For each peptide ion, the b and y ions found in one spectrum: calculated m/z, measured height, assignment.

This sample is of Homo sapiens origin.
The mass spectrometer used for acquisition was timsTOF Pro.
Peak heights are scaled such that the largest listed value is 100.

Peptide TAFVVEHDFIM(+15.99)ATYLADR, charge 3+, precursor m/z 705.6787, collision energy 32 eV
  320.1605 | 74% [b(3)]
  361.1830 | 48% [y(3)]
  419.2289 | 24% [b(4)]
  474.2671 | 59% [y(4)]
  478.7289 | 100% [y(8)++]
  535.2710 | 53% [y(9)++]
  637.3304 | 45% [y(5)]
  738.3781 | 43% [y(6)]
  799.3694 | 33% [y(13)++]
  809.4152 | 62% [y(7)]
  848.9036 | 33% [y(14)++]
  898.4378 | 49% [y(15)++]
  899.4258 | 49% [b(8)]
  956.4506 | 78% [y(8)]
  971.9720 | 52% [y(16)++]
  1046.4941 | 17% [b(9)]
  1159.5782 | 12% [b(10)]
  1377.6508 | 60% [b(12)]

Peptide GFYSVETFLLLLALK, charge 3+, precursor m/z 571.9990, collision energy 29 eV
  331.2340 | 100% [y(3)]
  444.3181 | 49% [y(4)]
  455.1925 | 20% [b(4)]
  557.4021 | 19% [y(5)]
  670.4861 | 18% [y(6)]
  783.5703 | 22% [y(7)]
  784.3512 | 34% [b(7)]
  931.4196 | 18% [b(8)]
  1160.7289 | 18% [y(10)]

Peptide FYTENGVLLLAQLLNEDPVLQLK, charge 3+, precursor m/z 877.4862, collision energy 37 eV
  412.1867 | 100% [b(3)]
  655.2722 | 53% [b(5)]
  697.4607 | 80% [y(6)]
  705.4036 | 41% [y(12)++]
  811.3621 | 16% [b(7)]
  941.5302 | 82% [y(8)]
  1055.5731 | 88% [y(9)]

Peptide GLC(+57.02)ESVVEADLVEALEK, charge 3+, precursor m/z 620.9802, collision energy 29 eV
  276.1554 | 39% [y(2)]
  331.1435 | 61% [b(3)]
  344.6974 | 63% [y(6)++]
  389.2395 | 68% [y(3)]
  401.2395 | 100% [y(7)++]
  460.1860 | 41% [b(4)]
  460.2766 | 33% [y(4)]
  494.2715 | 63% [y(9)++]
  547.2181 | 31% [b(5)]
  589.3192 | 78% [y(5)]
  646.2865 | 27% [b(6)]
  688.3876 | 52% [y(6)]
  745.3549 | 21% [b(7)]
  801.4716 | 52% [y(7)]
  874.3975 | 42% [b(8)]
  916.4986 | 63% [y(8)]
  987.5357 | 15% [y(9)]
  1060.4615 | 27% [b(10)]
  1116.5782 | 25% [y(10)]
  1215.6467 | 14% [y(11)]

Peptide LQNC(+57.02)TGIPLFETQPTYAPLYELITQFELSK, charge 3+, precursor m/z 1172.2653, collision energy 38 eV
  347.2289 | 76% [y(3)]
  787.3767 | 34% [b(7)]
  790.9321 | 100% [y(13)++]
  852.4462 | 34% [y(7)]